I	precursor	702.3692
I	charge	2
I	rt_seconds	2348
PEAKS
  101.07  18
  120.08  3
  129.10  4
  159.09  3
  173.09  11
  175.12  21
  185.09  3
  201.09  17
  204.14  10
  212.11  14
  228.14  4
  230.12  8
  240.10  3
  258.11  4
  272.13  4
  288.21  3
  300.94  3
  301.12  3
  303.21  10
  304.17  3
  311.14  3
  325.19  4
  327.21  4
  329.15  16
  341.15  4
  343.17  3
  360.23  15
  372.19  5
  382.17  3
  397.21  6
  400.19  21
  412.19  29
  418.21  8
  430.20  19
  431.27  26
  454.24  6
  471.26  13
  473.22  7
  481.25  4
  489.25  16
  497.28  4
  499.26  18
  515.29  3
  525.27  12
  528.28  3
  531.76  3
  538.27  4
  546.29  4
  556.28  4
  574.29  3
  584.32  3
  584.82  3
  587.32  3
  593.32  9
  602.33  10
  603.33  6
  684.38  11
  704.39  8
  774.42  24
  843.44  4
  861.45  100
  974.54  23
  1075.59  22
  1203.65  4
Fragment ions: y1 +R (175.12); y2 +E (304.17); y3 +N (418.21); y4 +A (489.25); y5 +L (602.33); y7 +AT (774.42); y8 +S (861.45); y9 +I (974.54); y10 +T (1075.59); y11 +Q (1203.65); b2 +AE (201.09); b3 +Q (329.15); b4 +T (430.20); y5-H2O (584.32); y8-H2O (843.44); y11-H2O²⁺ (593.32); b3-H2O (311.14); b4-H2O (412.19); b5-H2O (525.27); a2 (173.09); QT-H2O internal (212.11); QT internal (230.12); EQ-H2O internal (240.10); EQ internal (258.11); Q immonium (101.07)
Top hit: AEQTISATLANER, 0.99
Mods: none | Molecular formula: C57H98N18O23 | Theoretical neutral mass: 1402.7052 Da | Precursor mass error: +13.3 ppm | Intensity explained: 62% | Bonds covered: 10 of 12 | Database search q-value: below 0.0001 | Neutral mass: 1402.724 Da

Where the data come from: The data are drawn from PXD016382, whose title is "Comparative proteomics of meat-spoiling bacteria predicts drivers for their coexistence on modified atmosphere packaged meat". Cleavage enzyme: trypsin. MS/MS on Q Exactive HF-X, fragmentation by HCD.